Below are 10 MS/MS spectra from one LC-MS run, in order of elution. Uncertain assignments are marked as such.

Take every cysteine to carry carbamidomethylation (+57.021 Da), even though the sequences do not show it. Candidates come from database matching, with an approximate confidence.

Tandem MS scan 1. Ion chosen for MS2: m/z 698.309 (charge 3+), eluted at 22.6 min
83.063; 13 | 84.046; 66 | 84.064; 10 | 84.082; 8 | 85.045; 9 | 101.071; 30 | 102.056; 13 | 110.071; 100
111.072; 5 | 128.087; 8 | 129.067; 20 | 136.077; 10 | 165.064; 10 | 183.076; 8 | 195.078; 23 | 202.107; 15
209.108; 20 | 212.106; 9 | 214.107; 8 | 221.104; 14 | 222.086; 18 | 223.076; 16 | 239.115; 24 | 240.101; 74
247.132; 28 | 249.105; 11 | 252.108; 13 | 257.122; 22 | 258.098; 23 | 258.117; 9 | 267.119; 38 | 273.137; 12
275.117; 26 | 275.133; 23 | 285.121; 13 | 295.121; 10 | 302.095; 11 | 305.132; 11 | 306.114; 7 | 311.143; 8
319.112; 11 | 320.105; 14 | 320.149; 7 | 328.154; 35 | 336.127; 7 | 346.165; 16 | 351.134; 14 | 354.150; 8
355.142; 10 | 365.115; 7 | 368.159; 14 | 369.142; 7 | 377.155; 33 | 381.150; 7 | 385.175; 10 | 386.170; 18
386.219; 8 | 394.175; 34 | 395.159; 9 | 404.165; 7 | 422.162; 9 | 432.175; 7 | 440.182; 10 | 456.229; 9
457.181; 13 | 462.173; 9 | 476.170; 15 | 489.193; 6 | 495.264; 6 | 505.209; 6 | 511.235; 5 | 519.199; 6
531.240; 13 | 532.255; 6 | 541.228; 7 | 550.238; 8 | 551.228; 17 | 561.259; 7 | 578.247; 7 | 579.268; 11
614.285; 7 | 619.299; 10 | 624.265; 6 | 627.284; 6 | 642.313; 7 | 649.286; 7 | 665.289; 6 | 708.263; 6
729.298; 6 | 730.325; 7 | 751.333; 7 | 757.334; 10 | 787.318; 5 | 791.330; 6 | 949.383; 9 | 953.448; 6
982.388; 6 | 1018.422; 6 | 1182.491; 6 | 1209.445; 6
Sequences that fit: unidentified

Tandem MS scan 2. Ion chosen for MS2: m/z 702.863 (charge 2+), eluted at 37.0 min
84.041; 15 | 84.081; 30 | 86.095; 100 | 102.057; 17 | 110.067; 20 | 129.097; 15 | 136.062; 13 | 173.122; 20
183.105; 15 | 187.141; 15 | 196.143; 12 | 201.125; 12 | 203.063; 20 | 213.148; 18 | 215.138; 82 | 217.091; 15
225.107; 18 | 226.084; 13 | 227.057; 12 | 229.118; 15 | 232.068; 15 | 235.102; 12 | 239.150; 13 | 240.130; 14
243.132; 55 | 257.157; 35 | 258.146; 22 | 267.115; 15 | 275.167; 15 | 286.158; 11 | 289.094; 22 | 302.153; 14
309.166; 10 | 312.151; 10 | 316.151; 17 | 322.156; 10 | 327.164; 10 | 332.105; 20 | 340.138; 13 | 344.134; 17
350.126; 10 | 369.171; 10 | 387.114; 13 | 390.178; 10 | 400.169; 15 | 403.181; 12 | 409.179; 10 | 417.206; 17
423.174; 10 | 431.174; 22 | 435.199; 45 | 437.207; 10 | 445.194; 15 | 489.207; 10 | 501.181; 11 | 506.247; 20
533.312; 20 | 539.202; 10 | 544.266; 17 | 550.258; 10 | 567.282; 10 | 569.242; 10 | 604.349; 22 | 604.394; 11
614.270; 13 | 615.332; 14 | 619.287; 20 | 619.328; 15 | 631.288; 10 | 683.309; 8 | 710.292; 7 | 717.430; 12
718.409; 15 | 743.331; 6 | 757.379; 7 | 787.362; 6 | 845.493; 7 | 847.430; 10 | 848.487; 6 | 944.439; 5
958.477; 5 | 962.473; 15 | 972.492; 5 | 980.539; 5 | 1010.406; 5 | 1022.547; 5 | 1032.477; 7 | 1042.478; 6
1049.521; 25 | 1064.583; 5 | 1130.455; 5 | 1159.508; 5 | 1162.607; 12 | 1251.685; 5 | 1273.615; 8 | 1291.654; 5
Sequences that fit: {"IELSDEVLACQK": "confident"}
Monoisotopic mass: 1403.6966 Da
Peak assignments:
ion	m/z
Imm-K-NH3	84.081
Imm-L/I	86.095
Imm-E	102.057
a2	215.138
b2	243.132
y2-NH3	258.146
y2	275.167
int. LSD	316.151
y3	435.199
int. ELSD	445.194
y4-NH3	489.207
y4	506.247
y5	619.328
y6	718.409
y7	847.430
y8-H2O	944.439
y8	962.473
y9-NH3	1032.477
y9	1049.521
y10	1162.607
y11-H2O	1273.615
y11	1291.654

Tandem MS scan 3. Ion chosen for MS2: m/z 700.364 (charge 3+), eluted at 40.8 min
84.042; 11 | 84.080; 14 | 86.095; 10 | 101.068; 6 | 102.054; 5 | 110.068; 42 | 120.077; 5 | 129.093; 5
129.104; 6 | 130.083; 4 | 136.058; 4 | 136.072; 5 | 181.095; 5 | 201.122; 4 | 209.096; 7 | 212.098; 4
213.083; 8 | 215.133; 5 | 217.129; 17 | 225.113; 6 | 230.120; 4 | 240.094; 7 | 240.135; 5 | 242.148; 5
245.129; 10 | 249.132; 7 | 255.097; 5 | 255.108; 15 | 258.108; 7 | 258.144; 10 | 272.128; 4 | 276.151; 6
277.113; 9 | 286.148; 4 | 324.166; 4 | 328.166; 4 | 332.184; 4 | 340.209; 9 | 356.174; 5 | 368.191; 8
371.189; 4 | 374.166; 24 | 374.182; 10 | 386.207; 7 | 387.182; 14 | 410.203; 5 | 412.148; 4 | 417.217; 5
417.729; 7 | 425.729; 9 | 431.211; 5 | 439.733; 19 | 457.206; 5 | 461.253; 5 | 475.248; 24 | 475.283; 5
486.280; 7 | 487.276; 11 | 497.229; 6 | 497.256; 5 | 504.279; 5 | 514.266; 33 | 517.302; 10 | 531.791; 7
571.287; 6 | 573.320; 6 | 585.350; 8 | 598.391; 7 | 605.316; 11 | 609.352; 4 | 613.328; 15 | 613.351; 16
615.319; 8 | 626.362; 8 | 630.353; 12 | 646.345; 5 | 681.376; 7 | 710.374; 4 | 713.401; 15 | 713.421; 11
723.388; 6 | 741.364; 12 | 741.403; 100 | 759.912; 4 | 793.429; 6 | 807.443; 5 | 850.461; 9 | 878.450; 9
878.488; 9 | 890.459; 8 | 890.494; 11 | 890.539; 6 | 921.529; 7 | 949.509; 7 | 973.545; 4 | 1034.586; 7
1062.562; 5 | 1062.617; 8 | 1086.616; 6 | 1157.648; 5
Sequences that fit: {"DRIEVQHALM[Oxidation]PFELQEK": "confident"}
Monoisotopic mass: 2098.0517 Da
Peak assignments:
ion	m/z
Imm-K-NH3	84.080
Imm-L/I	86.095
Imm-E	102.054
y1-H2O	129.104
y1-NH3	130.083
b4-NH3++	249.132
b2-NH3	255.108
y2-H2O	258.144
b2	272.128
y2	276.151
b3-NH3	368.191
b6++	371.189
y3-H2O	386.207
y3-NH3	387.182
b7-NH3++	431.211
b7++	439.733
b8++	475.248
b4-NH3	497.229
b4	514.266
y4	517.302
b9++	531.791
b10++	605.316
b5	613.328
int. PFELQ	615.319
y5	646.345
a6	713.401
b6-H2O	723.388
b6	741.403
y6	793.429
a7	850.461
b7	878.450
y7	890.459
b8	949.509
a9	1034.586
b9	1062.562

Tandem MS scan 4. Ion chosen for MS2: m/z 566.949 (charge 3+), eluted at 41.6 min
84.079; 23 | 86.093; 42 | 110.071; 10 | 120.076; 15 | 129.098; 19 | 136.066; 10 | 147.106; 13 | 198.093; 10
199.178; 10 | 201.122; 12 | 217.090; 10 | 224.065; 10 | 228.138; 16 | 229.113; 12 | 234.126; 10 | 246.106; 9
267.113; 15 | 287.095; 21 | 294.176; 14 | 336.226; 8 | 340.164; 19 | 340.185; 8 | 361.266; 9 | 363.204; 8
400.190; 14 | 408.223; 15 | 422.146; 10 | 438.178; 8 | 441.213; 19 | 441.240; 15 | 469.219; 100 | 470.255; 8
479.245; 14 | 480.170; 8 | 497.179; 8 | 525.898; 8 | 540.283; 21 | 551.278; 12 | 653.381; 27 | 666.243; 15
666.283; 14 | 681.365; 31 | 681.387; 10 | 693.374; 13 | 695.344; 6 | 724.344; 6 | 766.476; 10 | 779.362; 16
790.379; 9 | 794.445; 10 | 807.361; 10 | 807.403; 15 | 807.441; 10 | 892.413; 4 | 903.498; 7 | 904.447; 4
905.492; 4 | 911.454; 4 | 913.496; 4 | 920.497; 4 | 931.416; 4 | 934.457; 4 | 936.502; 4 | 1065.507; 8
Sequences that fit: {"S[Phospho]RNEVLLNGDINFK": "probable"}
Monoisotopic mass: 1697.8138 Da
Peak assignments:
ion	m/z
Imm-K-NH3	84.079
int. NGD	287.095
y2	294.176
b3-H3PO4	340.164
int. RNE	400.190
y3	408.223
b4-H3PO4	469.219
b5	666.243
b6-H3PO4	681.365
y6	693.374
b6	779.362
y7-NH3	790.379
b7-H3PO4	794.445
y7	807.403
b7	892.413
y8	920.497

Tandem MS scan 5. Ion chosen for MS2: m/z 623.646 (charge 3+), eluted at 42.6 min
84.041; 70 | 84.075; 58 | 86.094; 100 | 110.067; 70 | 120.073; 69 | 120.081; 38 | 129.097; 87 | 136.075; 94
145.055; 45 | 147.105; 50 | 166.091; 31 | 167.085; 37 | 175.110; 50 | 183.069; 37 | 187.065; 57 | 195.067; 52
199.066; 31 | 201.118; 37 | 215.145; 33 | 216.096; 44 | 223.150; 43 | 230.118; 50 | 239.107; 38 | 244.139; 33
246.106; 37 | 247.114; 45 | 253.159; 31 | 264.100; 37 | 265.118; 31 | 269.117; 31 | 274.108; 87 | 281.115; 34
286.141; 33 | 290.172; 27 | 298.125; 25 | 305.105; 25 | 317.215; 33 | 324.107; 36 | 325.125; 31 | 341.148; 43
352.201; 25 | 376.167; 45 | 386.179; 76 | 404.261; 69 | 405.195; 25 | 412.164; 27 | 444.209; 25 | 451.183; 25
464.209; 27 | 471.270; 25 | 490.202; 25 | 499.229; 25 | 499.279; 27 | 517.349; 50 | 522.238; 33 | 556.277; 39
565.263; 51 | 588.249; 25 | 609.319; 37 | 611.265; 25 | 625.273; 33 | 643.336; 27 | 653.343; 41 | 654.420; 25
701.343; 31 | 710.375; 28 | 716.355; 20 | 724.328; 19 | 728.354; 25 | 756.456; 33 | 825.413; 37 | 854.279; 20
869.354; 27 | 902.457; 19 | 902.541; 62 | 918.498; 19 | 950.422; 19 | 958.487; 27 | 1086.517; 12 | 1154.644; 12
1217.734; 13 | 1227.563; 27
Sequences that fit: {"SGEYSQSDIFTHISGIK": "probable"}
Monoisotopic mass: 1867.8952 Da
Peak assignments:
ion	m/z
Imm-L/I	86.094
Imm-F	120.081
Imm-Y	136.075
b2	145.055
a3	246.106
b3	274.108
y3	317.215
int. THI	352.201
y4	404.261
y9-H2O++	499.279
y5	517.349
y11++	609.319
y6	654.420
b13-H2O++	724.328
y8	902.541
b9-NH3	950.422

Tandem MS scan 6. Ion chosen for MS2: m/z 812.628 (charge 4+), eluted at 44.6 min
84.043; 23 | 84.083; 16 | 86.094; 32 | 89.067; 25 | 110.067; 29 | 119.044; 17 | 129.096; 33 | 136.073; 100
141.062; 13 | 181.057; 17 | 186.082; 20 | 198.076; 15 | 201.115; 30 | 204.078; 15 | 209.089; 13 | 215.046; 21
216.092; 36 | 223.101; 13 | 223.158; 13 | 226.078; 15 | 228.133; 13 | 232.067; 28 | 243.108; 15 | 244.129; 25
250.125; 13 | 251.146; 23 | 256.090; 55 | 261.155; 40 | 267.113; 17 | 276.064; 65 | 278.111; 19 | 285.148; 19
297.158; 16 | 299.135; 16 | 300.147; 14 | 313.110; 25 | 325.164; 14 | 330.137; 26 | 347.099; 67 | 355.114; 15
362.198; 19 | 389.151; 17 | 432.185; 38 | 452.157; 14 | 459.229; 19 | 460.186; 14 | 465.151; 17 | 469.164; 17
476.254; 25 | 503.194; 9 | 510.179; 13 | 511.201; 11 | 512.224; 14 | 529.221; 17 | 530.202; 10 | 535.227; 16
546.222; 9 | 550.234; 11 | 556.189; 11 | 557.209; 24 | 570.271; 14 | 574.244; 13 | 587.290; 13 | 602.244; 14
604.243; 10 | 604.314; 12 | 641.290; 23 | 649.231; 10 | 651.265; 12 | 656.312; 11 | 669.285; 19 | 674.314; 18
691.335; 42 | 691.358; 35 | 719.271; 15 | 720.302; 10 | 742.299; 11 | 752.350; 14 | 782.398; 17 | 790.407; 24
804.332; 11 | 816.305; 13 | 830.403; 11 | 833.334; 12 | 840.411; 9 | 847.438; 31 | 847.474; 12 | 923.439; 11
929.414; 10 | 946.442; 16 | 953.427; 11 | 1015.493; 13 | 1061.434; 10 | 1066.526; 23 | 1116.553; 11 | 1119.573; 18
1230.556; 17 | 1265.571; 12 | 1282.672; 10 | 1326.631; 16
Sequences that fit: {"ACDLNYSNGCHLLGNLYYSGQGVSQNTNK": "probable"}
Monoisotopic mass: 3246.4459 Da
Peak assignments:
ion	m/z
Imm-Q-NH3	84.043
Imm-K-NH3	84.083
Imm-L/I	86.094
a2	204.078
b2	232.067
int. GQG	243.108
y2-NH3	244.129
y2	261.155
int. SQN	330.137
b3	347.099
int. GCH	355.114
y3	362.198
int. CDL	389.151
a4	432.185
y4-NH3	459.229
b4	460.186
int. NGCH	469.164
y4	476.254
int. CDLN	503.194
b5-NH3	557.209
b5	574.244
y5-NH3	587.290
y5	604.314
y6-NH3	674.314
y6	691.335
b6-H2O	719.271
y7	790.407
y8-NH3	830.403
y8	847.438
y10-NH3	1015.493
y11	1119.573
y12-NH3	1265.571

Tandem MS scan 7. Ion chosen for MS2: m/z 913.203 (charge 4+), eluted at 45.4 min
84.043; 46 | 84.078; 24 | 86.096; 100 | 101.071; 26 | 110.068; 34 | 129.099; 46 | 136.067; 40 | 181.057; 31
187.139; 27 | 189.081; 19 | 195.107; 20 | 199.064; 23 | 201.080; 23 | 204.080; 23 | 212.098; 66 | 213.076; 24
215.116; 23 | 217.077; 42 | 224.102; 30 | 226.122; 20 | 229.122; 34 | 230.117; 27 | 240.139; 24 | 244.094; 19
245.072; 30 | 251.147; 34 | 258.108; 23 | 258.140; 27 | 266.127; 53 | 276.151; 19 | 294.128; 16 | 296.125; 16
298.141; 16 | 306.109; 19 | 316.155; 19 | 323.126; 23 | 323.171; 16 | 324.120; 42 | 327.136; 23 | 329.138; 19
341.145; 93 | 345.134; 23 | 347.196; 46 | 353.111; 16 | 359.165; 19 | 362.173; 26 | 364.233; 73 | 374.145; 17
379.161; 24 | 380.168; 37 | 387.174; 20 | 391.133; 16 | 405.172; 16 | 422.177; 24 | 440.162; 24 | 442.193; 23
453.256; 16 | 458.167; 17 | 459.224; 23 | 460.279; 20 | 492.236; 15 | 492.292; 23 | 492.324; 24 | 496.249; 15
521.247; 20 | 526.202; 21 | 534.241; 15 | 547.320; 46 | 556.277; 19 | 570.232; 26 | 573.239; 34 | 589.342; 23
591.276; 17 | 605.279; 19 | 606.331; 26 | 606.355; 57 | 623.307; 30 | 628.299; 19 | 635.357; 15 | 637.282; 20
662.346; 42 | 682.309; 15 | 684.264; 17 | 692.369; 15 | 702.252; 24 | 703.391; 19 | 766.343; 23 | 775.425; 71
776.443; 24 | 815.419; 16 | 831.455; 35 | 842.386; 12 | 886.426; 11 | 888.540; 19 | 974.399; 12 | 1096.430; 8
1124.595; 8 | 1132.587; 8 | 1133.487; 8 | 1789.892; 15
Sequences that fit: {"IIHQNPQPNETQETITSEPSGSEDEILDSLAEK": "probable"}
Monoisotopic mass: 3648.7279 Da
Peak assignments:
ion	m/z
Imm-E-H2O	84.043
Imm-L/I	86.096
Imm-Q	101.071
Imm-H	110.068
y2-H2O	258.140
y2	276.151
int. LDS-H2O	298.141
int. LDS	316.155
y6-NH3++	323.171
int. PNE	341.145
y3	347.196
b3	364.233
int. HQN	380.168
int. PNET	442.193
y4	460.279
b4	492.292
y5	547.320
b5	606.331
b11-NH3++	628.299
y6	662.346
b6	703.391
y7	775.425
b7	831.455
y8	888.540
y10	1132.587

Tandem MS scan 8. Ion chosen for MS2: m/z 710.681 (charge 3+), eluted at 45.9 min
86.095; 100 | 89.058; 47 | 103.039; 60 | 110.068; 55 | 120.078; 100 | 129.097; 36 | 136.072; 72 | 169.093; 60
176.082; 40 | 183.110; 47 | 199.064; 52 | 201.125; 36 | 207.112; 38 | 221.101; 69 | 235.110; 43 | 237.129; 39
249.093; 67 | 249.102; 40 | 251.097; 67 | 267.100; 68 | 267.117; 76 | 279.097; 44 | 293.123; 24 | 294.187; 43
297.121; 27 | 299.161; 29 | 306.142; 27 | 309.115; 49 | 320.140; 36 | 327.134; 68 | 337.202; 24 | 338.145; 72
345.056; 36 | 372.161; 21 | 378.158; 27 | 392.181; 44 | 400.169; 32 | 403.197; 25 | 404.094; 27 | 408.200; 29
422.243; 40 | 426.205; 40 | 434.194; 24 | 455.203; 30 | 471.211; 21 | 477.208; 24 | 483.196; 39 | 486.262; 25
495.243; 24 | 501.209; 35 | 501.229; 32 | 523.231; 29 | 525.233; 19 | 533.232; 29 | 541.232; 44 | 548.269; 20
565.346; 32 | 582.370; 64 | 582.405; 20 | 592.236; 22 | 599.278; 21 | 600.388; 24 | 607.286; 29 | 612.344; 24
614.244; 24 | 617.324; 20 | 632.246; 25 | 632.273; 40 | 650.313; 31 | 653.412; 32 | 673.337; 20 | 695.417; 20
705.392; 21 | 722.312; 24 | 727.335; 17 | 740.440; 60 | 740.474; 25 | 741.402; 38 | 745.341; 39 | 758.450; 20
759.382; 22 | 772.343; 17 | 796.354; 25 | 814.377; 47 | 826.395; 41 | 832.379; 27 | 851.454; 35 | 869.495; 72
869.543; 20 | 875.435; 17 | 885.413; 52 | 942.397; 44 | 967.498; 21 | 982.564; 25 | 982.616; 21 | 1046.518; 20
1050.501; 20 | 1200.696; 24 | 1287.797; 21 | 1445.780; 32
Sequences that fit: {"EHAYMLSAFIESAPRT[Phospho]VK": "likely", "EHAYMLSAFIES[Phospho]APRTVK": "unlikely"}
Localization is not certain.
Peak assignments (top candidate):
ion	m/z
Imm-L/I	86.095
b2-H2O	249.102
b2	267.117
b3-H2O	320.140
b3	338.145
int. YML	408.200
b4-H2O	483.196
b4	501.209
y10-H3PO4++	565.346
y5-H3PO4	582.370
b5-H2O	614.244
b5	632.246
y6-H3PO4	653.412
b6-H2O	727.335
y7-H3PO4	740.440
y13-NH3++	741.402
b6	745.341
b7-H2O	814.377
b7	832.379
y8-H3PO4	869.495
b8-H2O	885.413
y8	967.498
y9-H3PO4	982.564
b9	1050.501
y11-H3PO4	1200.696

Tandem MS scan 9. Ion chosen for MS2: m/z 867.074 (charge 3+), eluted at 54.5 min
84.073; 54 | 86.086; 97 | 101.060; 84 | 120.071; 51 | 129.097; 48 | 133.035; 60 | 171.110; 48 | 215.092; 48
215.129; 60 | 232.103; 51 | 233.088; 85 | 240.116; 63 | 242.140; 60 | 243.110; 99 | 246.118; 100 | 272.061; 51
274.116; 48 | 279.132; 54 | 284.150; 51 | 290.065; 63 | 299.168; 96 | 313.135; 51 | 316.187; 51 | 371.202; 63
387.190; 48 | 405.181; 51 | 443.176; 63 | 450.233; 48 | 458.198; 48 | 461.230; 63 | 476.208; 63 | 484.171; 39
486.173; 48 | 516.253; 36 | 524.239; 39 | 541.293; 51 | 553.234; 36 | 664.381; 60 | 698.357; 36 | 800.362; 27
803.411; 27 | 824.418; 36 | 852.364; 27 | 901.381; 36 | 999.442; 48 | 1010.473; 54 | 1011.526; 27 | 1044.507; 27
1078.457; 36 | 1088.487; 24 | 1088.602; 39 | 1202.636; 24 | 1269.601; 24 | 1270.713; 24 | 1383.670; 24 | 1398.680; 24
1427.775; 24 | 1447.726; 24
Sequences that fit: {"GLQLECINCLECVDACTITMAK": "probable"}
Monoisotopic mass: 2598.1620 Da
Peak assignments:
ion	m/z
b2	171.110
b3	299.168
y4	450.233
b5	541.293
y6	664.381
y7	824.418
y9	1010.473
b9	1088.487
y11	1269.601

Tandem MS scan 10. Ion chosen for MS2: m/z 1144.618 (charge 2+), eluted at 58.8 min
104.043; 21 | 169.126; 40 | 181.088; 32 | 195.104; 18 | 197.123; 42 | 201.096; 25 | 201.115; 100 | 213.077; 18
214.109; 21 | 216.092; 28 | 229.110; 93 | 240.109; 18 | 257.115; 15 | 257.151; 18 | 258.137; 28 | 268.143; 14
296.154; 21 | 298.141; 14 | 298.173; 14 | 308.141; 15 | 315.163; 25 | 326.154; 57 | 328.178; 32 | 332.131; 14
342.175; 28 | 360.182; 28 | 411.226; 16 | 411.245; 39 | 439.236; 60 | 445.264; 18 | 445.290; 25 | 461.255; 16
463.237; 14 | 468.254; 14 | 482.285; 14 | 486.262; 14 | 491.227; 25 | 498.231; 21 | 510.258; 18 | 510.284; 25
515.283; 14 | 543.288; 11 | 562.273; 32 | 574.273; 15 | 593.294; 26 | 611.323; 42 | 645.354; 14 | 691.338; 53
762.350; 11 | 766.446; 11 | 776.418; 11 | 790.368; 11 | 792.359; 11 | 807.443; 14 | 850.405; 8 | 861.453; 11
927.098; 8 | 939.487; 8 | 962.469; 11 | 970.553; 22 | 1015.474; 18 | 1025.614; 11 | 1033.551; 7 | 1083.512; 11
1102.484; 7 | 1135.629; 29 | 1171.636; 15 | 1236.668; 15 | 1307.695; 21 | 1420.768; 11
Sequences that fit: {"DLVNTPPMIATPVYMAEVAQK": "confident"}
Monoisotopic mass: 2287.1592 Da
Peak assignments:
ion	m/z
b2	229.110
y2-NH3	258.137
b3	328.178
y4	445.290
b5	543.288
y6	645.354
y7	776.418
b8-H2O	850.405
y8	939.487
y10	1135.629
y11	1236.668
y12	1307.695
y13	1420.768

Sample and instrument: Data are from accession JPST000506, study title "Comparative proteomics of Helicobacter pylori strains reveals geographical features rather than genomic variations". Conditions of this sample: organism: Helicobacter pylori. Proteolysis was carried out with trypsin.